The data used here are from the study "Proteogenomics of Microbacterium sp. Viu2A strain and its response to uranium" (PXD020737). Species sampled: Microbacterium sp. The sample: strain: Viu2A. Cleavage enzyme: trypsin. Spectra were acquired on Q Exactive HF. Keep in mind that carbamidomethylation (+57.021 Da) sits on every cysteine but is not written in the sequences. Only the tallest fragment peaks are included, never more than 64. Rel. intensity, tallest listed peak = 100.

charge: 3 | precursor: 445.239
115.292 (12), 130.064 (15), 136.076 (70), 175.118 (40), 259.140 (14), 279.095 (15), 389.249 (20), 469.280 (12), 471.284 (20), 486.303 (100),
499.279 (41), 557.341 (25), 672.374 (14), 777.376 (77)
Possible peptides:
1. RVGWYDAPITR: secure, 99%
Modified residues: none; Formula: C61H92N18O16; Explained intensity: 91%; Bond coverage: 6 of 10; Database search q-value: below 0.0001; Order not fixed by the main ion series: R1-W4, I9-T10
Annotated peaks:
- 175.12: y1
- 389.25: y3
- 486.30: y4
- 557.34: y5
- 672.37: y6
- 499.28: b4
- 777.38: b6
- 259.14: y2-NH3
- 469.28: y4-NH3
- 471.28: a4
- 136.08: Y immonium